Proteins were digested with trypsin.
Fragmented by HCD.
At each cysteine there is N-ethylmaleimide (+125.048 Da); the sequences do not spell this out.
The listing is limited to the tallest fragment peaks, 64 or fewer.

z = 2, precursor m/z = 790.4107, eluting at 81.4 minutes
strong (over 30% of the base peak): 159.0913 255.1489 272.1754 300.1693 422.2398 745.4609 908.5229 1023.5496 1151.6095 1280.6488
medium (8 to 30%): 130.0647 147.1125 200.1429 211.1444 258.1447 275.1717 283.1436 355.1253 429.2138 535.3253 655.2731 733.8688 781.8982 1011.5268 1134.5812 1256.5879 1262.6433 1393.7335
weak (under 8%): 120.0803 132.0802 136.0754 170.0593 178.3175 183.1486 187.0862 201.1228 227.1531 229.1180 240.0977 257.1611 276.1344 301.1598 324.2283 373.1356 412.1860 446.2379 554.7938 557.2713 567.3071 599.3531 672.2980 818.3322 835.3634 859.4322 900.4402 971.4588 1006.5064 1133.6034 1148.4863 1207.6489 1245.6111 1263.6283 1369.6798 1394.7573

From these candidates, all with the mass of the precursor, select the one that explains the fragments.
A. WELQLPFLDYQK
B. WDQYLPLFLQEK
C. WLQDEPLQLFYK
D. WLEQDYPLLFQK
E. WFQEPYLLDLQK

Answer: D

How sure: high, 99%
Marked peaks: {"y10": 1280.6488, "a2": 272.1754, "y6": 745.4609, "y8": 1023.5496, "y9": 1151.6095, "b2": 300.1693, "y7": 908.5229, "y3": 422.2398, "W immonium": 159.0913, "y4": 535.3253, "y11": 1393.7335, "y9-NH3": 1134.5812, "b3": 429.2138, "b5-NH3": 655.2731, "y10-H2O": 1262.6433, "parent-NH3++": 781.8982, "int(EQD-H2O)": 355.1253, "y2": 275.1717, "y2-NH3": 258.1447, "y1": 147.1125, "int(PL)": 211.1444, "y10-NH3": 1263.6283, "int(PL-CO)": 183.1486, "b6-NH3": 818.3322, "b6": 835.3634, "y2-H2O": 257.1611, "b4": 557.2713, "Y immonium": 136.0754, "int(PLLFQ)": 599.3531, "int(PLL)": 324.2283, "y9-H2O": 1133.6034, "F immonium": 120.0803, "int(FQ)": 276.1344, "b5": 672.2980, "y9-H2O++": 567.3071, "int(EQD)": 373.1356}